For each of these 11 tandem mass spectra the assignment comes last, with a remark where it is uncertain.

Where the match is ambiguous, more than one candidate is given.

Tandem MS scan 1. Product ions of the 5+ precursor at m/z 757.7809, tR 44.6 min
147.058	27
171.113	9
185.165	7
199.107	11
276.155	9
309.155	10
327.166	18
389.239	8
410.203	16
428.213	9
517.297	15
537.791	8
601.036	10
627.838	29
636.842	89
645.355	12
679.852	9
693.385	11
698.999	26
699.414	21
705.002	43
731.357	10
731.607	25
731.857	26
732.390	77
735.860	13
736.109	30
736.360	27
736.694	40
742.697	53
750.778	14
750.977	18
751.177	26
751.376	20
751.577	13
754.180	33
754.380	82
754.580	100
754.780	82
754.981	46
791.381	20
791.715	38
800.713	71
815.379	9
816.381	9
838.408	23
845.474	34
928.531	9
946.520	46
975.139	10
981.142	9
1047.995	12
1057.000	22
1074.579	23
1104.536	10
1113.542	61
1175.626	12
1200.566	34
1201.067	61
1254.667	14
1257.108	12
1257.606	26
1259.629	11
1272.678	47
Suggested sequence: (carb)-VISHAISEHVEDAGVHSGDATLMLPTQTISQGAIEK (90%)
Interpreted peaks: 171.113 is internal PT-CO, 199.107 is internal PT, 276.155 is y2, 309.155 is internal PTQ-H2O, 327.166 is internal PTQ, 389.239 is y3, 428.213 is internal PTQT, 517.297 is y5, 537.791 is y10(2+), 627.838 is y12-H2O(2+), 636.842 is y12(2+), 645.355 is y6, 693.385 is y13(2+), 732.390 is y7, 754.180 is prec-H2O(5+), 754.380 is prec-NH3(5+), 754.580 is prec-NH3(5+) iso1, 754.780 is prec-NH3(5+) iso2, 754.981 is prec-NH3(5+) iso3, 800.713 is b23(3+), 838.408 is b24(3+), 845.474 is y8, 946.520 is y9, 1074.579 is y10, 1175.626 is y11, 1200.566 is b23(2+), 1201.067 is b23(2+) iso1, 1254.667 is y12-H2O, 1257.108 is b24(2+), 1257.606 is b24(2+) iso1, 1272.678 is y12

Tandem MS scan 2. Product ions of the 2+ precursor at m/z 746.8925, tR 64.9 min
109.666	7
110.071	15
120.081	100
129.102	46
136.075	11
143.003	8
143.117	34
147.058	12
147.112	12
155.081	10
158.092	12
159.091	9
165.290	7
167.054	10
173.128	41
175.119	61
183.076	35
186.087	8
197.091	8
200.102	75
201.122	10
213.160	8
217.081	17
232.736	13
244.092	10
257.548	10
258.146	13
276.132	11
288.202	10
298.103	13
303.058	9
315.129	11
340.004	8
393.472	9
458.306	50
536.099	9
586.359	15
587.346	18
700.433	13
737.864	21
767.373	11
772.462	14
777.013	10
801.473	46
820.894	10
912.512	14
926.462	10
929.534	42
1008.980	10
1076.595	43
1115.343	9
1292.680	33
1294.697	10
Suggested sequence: AQDTFQTIEGIIR isolated at M+1 (90%)
Interpreted peaks: 120.081 is immonium F, 158.092 is y1-NH3, 175.119 is y1, 183.076 is b2-NH3, 200.102 is b2, 217.081 is internal DT, 244.092 is internal QD, 276.132 is internal FQ, 288.202 is y2, 298.103 is b3-NH3, 315.129 is b3, 458.306 is y4, 587.346 is y5, 700.433 is y6, 801.473 is y7, 912.512 is y8-NH3, 929.534 is y8, 1076.595 is y9, 1292.680 is y11

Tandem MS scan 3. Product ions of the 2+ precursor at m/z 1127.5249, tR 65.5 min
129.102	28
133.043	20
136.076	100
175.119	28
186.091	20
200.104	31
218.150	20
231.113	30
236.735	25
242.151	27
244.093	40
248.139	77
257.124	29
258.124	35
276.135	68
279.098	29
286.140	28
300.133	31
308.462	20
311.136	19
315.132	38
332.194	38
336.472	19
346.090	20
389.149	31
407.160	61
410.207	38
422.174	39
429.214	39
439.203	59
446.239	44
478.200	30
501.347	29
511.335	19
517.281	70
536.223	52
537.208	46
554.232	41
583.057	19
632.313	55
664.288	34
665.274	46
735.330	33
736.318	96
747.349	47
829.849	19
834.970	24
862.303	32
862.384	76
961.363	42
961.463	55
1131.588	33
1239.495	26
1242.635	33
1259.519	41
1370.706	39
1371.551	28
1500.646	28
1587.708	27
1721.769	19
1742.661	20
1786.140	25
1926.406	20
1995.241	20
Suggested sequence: QFYDQALQQAVVDDDANNAK isolated at M+1 (85%)
Interpreted peaks: 129.102 is y1-H2O, 136.076 is immonium Y, 218.150 is y2, 248.139 is a2, 258.124 is b2-H2O, 276.135 is b2, 300.133 is internal ANN, 315.132 is internal DQA, 332.194 is y3, 346.090 is internal DDD, 407.160 is internal YDQ, 422.174 is b3-NH3, 429.214 is y4-NH3, 439.203 is b3, 446.239 is y4, 478.200 is internal YDQA, 517.281 is y5, 536.223 is b4-H2O, 537.208 is b4-NH3, 554.232 is b4, 632.313 is y6, 664.288 is b5-H2O, 665.274 is b5-NH3, 735.330 is b6-H2O

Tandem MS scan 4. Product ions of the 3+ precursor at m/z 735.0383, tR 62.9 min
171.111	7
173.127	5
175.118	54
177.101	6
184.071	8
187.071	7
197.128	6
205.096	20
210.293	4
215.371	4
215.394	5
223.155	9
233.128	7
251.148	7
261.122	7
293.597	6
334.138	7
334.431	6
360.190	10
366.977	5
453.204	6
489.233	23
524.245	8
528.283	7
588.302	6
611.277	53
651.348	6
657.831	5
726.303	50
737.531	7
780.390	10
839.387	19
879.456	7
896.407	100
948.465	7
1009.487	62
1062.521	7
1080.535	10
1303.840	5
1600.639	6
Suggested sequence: KYPYVEVNSILGIDSAYDR isolated at M+1 (90%)
Interpreted peaks: 171.111 is internal LG, 175.118 is y1, 233.128 is internal YP-CO, 261.122 is internal YP, 360.190 is internal PYV, 453.204 is y3, 489.233 is internal PYVE, 524.245 is y4, 588.302 is b10-H2O(2+), 611.277 is y5, 651.348 is b5, 726.303 is y6, 780.390 is b6, 839.387 is y7, 879.456 is b7, 896.407 is y8, 948.465 is b17-NH3(2+), 1009.487 is y9, 1062.521 is b9-H2O, 1080.535 is b9

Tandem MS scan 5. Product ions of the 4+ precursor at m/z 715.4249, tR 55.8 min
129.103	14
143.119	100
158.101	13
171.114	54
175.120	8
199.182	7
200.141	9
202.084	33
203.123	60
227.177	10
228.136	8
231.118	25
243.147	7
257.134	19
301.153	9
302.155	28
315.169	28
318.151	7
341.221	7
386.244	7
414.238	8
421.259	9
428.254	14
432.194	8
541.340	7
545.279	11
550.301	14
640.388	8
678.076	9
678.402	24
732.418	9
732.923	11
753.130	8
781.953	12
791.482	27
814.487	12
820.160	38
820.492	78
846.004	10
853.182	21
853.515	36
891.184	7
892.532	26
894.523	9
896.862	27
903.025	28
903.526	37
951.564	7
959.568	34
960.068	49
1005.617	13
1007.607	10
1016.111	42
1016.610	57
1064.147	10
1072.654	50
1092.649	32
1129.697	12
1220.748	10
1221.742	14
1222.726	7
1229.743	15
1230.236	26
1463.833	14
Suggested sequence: AVMVSNILLINKVNEKSLTLKEVFR (99%)
Interpreted peaks: 143.119 is a2, 171.114 is b2, 175.120 is y1, 199.182 is internal IL-CO, 200.141 is internal NI-CO, 202.084 is internal SN, 203.123 is internal VM-CO, 227.177 is internal IL, 228.136 is internal NI, 231.118 is internal VM, 243.147 is internal NK, 301.153 is internal VSN, 302.155 is b3, 315.169 is internal SNI, 318.151 is internal MVS, 341.221 is internal NIL, 414.238 is internal VSNI, 421.259 is y3, 428.254 is internal SNIL, 432.194 is internal MVSN, 550.301 is y4, 678.402 is y5, 732.418 is y12(2+), 732.923 is y12(2+) iso1, 753.130 is y19(3+), 781.953 is y13(2+), 791.482 is y6, 820.160 is y21(3+), 820.492 is y21(3+) iso1, 846.004 is y14(2+), 853.182 is y22(3+), 853.515 is y22(3+) iso1, 892.532 is y7, 896.862 is y23(3+), 903.025 is y15(2+), 903.526 is y15(2+) iso1, 959.568 is y16(2+), 960.068 is y16(2+) iso1, 1005.617 is y8, 1016.111 is y17(2+), 1016.610 is y17(2+) iso1, 1064.147 is y18-NH3(2+), 1072.654 is y18(2+), 1092.649 is y9, 1220.748 is y10, 1221.742 is y10 iso1, 1229.743 is y21(2+), 1230.236 is y21(2+) iso1, 1463.833 is y12

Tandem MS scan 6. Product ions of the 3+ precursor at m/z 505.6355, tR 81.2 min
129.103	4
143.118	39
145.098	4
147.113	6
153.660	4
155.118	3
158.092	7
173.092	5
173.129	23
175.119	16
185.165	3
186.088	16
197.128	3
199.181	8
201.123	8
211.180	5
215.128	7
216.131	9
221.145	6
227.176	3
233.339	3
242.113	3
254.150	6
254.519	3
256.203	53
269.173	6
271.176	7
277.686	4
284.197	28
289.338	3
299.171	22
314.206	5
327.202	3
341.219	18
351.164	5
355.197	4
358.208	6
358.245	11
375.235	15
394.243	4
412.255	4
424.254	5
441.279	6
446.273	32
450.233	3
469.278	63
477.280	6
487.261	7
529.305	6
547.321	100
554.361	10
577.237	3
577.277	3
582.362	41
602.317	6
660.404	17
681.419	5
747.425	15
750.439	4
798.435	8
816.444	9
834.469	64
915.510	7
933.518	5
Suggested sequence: (carb)-LVVQVVSSITASLR (99%)
Interpreted peaks: 129.103 is a1, 145.098 is internal TA-CO, 158.092 is y1-NH3, 173.092 is internal TA, 173.129 is internal SI-CO, 175.119 is y1, 201.123 is internal SI, 215.128 is y4-NH3(2+), 271.176 is y2-NH3, 327.202 is internal VVQ, 358.208 is y3-NH3, 375.235 is y3, 446.273 is y4, 529.305 is y5-H2O, 547.321 is y5, 582.362 is b5, 660.404 is y6, 834.469 is y8

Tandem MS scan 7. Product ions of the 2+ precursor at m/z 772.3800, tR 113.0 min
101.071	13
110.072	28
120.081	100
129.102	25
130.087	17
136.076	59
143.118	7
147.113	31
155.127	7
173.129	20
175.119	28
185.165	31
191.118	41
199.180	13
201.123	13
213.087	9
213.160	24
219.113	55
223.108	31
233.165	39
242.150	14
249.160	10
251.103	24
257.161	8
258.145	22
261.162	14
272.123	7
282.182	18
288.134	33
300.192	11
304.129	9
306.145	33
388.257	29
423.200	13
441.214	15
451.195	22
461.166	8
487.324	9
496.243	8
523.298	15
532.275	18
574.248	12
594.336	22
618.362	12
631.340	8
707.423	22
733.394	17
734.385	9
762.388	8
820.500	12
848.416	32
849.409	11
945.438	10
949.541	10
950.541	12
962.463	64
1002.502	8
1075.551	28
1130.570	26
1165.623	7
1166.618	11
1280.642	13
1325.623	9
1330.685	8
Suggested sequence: FASYINN(deam)DMVLQK (98%)
Interpreted peaks: 101.071 is immonium Q, 120.081 is immonium F, 129.102 is y1-H2O, 130.087 is y1-NH3, 136.076 is immonium Y, 147.113 is y1, 185.165 is internal VL-CO, 191.118 is a2, 213.160 is internal VL, 219.113 is b2, 223.108 is internal SY-CO, 242.150 is internal LQ, 251.103 is internal SY, 257.161 is y2-H2O, 258.145 is y2-NH3, 288.134 is b3-H2O, 306.145 is b3, 388.257 is y3, 451.195 is b4-H2O, 487.324 is y4, 618.362 is y5, 733.394 is y6, 848.416 is y7, 945.438 is y8-NH3, 962.463 is y8, 1075.551 is y9, 1325.623 is y11

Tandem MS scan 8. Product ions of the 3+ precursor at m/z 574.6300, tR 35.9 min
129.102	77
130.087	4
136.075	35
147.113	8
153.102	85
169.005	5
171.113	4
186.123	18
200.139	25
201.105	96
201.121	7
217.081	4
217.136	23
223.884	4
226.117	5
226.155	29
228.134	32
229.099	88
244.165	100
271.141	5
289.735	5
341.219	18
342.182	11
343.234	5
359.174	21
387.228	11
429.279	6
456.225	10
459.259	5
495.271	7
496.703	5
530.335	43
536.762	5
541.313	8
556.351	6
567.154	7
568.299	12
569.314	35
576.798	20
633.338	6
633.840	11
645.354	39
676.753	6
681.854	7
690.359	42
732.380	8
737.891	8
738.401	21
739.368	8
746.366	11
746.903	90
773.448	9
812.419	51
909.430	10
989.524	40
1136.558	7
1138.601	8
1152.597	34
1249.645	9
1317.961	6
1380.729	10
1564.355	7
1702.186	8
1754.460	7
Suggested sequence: PMINLYTDKDTGKPK isolated at M+1 (90%)
Interpreted peaks: 129.102 is y1-H2O, 130.087 is y1-NH3, 136.075 is immonium Y, 147.113 is y1, 186.123 is internal GK, 200.139 is internal IN-CO, 201.105 is a2, 217.081 is internal TD, 226.155 is y2-H2O, 228.134 is internal IN, 229.099 is b2, 244.165 is y2, 341.219 is internal INL, 342.182 is b3, 359.174 is internal MIN, 387.228 is y7(2+), 429.279 is y4, 456.225 is b4, 495.271 is y9(2+), 530.335 is y5, 541.313 is a5, 568.299 is prec-H2O(3+), 569.314 is b5, 576.798 is y10(2+), 633.338 is y11(2+), 633.840 is y11(2+) iso1, 645.354 is y6, 681.854 is y12-NH3(2+), 690.359 is y12(2+), 732.380 is b6, 737.891 is y13-H2O(2+), 739.368 is b13(2+), 746.903 is y13(2+), 773.448 is y7, 812.419 is y14(2+), 989.524 is y9, 1152.597 is y10

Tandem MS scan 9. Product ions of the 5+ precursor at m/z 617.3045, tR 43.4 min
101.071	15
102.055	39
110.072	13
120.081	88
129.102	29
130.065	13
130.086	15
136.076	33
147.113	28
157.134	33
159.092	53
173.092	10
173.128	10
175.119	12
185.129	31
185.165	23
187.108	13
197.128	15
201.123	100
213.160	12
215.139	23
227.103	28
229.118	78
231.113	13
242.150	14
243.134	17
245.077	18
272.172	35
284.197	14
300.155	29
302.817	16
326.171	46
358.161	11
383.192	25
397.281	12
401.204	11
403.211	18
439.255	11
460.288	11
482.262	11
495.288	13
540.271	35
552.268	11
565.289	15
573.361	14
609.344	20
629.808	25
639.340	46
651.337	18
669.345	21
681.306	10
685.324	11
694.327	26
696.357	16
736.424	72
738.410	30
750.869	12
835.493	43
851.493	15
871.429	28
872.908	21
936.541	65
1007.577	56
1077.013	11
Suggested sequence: ELTPEVLQEWLDELEEMM(ox)LVVHMPR (55%); or ELTPEVLQEWLDELEEM(ox)MLVVHMPR (45%)
Interpreted peaks under the best match: 101.071 is immonium Q, 102.055 is a1, 110.072 is immonium H, 159.092 is immonium W, 175.119 is y1, 215.139 is a2, 243.134 is b2, 272.172 is y2, 326.171 is b3-H2O, 358.161 is internal LDE, 403.211 is y3, 439.255 is internal PEVL, 540.271 is y4, 552.268 is b5-H2O, 565.289 is y9(2+), 629.808 is y10(2+), 639.340 is y5, 651.337 is b6-H2O, 669.345 is b6, 685.324 is y11-H2O(2+), 694.327 is y11(2+), 696.357 is internal PEVLQE, 738.410 is y6, 750.869 is y12(2+), 851.493 is y7, 872.908 is y14(2+)

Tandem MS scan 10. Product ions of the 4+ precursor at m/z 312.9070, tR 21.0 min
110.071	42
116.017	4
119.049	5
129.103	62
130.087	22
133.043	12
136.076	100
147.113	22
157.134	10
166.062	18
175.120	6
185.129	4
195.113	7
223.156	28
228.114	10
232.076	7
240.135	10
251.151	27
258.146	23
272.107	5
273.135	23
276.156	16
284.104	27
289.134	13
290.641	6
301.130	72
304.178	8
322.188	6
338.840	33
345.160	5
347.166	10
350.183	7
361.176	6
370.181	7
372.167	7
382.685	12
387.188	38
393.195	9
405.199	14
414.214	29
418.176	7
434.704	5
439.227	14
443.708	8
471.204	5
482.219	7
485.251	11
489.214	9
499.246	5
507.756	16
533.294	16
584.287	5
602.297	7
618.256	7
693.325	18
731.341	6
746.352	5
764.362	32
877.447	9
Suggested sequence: AYHLAC(cam)KEEK (99%)
Interpreted peaks: 110.071 is immonium H, 129.103 is y1-H2O, 130.087 is y1-NH3, 133.043 is immonium C(cam), 136.076 is immonium Y, 147.113 is y1, 157.134 is internal LA-CO, 185.129 is internal LA, 223.156 is internal HL-CO, 232.076 is internal AC(cam), 251.151 is internal HL, 258.146 is y2-H2O, 273.135 is internal YH-CO, 276.156 is y2, 289.134 is internal C(cam)K, 301.130 is internal YH, 322.188 is internal HLA, 338.840 is y8(3+), 345.160 is internal LAC(cam), 347.166 is y5(2+), 372.167 is b3, 382.685 is y6(2+), 387.188 is y3-H2O, 393.195 is y9(3+), 405.199 is y3, 414.214 is internal YHL, 418.176 is internal C(cam)KE, 439.227 is y7(2+), 482.219 is internal HLAC(cam), 485.251 is b4, 489.214 is internal AC(cam)KE, 499.246 is y8-NH3(2+), 507.756 is y8(2+), 533.294 is y4, 693.325 is y5, 746.352 is y6-H2O, 764.362 is y6, 877.447 is y7

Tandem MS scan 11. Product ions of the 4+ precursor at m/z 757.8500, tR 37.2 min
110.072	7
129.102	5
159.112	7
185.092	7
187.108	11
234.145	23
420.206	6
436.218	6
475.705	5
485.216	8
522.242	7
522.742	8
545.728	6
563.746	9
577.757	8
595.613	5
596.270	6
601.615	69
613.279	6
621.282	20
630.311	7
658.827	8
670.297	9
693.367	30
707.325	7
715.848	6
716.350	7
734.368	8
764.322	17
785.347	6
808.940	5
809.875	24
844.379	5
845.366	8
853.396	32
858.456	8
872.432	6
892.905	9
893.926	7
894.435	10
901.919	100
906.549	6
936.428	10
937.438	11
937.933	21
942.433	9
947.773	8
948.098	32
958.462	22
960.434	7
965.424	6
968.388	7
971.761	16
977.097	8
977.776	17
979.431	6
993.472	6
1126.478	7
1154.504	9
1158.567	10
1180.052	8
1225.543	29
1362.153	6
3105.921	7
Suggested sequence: VSTMNHPQMQAPSGMNGTSLSHLSNGESK isolated at M+1 (90%)
Interpreted peaks: 110.072 is immonium H, 129.102 is y1-H2O, 159.112 is a2, 185.092 is internal PS, 187.108 is b2, 234.145 is y2, 420.206 is y4, 436.218 is y8(2+), 485.216 is internal PQMQ, 577.757 is b10(2+), 601.615 is y18(3+), 613.279 is b11(2+), 621.282 is y6, 630.311 is y12(2+), 658.827 is y13(2+), 670.297 is b6, 707.325 is y14-NH3(2+), 715.848 is y14(2+), 716.350 is y7-H2O, 734.368 is y7, 809.875 is y16(2+), 844.379 is y17-H2O(2+), 853.396 is y17(2+), 892.905 is y18-H2O(2+), 901.919 is y18(2+), 937.438 is y19(2+), 937.933 is y19(2+) iso1, 947.773 is y27(3+), 958.462 is y9, 1154.504 is b10, 1158.567 is y11, 1225.543 is b11

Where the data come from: The sample comes from Homo sapiens. The sample was digested using trypsin. The fragments were produced by HCD.